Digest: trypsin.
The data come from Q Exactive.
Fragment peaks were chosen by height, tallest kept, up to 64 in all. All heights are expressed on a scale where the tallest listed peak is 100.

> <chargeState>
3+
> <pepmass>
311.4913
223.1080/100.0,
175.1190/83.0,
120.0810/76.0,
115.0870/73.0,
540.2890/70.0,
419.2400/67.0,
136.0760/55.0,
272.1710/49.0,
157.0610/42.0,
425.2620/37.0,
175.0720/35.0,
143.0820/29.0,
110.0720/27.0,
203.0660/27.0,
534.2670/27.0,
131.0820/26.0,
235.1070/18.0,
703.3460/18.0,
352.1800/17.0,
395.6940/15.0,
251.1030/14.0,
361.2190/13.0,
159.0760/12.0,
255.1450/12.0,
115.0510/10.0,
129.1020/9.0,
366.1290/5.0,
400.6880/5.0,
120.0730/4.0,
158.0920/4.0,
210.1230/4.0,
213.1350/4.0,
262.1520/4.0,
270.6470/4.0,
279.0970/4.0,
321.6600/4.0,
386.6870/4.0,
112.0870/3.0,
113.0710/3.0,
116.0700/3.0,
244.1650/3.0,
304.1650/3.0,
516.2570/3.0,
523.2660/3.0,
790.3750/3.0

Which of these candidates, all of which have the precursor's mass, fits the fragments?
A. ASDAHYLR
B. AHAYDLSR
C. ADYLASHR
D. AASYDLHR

AASYDLHR (D). b and y ions matched in the spectrum: 2 for A, 2 for B, 1 for C and 10 for D.

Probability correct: 99%
Assignments:
110.0720: imm(H)
112.0870: imm(R-NH3)
115.0870: a2
131.0820: AS-CO internal
136.0760: imm(Y)
143.0820: b2
158.0920: y1-NH3
159.0760: AS internal
175.1190: y1
213.1350: y3²⁺
223.1080: SY-CO internal
251.1030: SY internal
270.6470: y4²⁺
279.0970: YD internal
352.1800: y5²⁺
366.1290: SYD internal
386.6870: y6-H2O²⁺
395.6940: y6²⁺
425.2620: y3
523.2660: y4-NH3
540.2890: y4
703.3460: y5
790.3750: y6